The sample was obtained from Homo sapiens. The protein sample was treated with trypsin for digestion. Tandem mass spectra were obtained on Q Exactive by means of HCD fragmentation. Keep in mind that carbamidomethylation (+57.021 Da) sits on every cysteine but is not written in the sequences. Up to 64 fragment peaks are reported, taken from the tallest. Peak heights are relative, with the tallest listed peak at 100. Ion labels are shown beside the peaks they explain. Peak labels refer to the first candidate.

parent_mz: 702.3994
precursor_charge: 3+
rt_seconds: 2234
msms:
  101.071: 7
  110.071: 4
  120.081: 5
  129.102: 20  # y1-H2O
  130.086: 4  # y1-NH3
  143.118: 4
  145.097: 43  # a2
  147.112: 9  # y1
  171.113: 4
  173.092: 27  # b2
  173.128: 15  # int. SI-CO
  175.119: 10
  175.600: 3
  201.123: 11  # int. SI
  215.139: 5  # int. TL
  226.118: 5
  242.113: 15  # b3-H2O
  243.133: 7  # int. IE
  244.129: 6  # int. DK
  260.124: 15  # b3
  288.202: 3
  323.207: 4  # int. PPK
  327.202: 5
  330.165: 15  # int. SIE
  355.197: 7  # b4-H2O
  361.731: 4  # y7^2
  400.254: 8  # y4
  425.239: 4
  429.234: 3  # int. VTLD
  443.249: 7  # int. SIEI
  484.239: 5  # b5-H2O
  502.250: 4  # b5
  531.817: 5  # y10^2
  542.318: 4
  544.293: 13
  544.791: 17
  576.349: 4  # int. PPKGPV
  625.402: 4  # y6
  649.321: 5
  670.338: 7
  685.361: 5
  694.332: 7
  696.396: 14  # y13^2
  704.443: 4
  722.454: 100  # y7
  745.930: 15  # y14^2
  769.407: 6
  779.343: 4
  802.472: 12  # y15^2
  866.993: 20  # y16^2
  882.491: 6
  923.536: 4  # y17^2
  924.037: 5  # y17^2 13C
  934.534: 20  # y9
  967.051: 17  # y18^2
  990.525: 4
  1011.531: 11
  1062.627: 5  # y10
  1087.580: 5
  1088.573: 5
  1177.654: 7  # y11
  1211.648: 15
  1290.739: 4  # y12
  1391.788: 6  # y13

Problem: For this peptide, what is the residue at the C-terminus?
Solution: The residue is lysine (K).

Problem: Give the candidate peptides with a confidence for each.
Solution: TASIEIVTLDKPDPPKGPVK - 99%

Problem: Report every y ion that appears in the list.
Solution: y1, y4, y6, y7, y9, y10, y11, y12, y13, y14, y15, y16, y17 and y18.

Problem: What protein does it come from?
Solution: Titin (TTN, Q8WZ42), residues 24239 to 24258.

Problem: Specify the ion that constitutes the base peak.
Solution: The ion y7 accounts for m/z 722.454: the last 7 residues (PPKGPVK), charge 1+.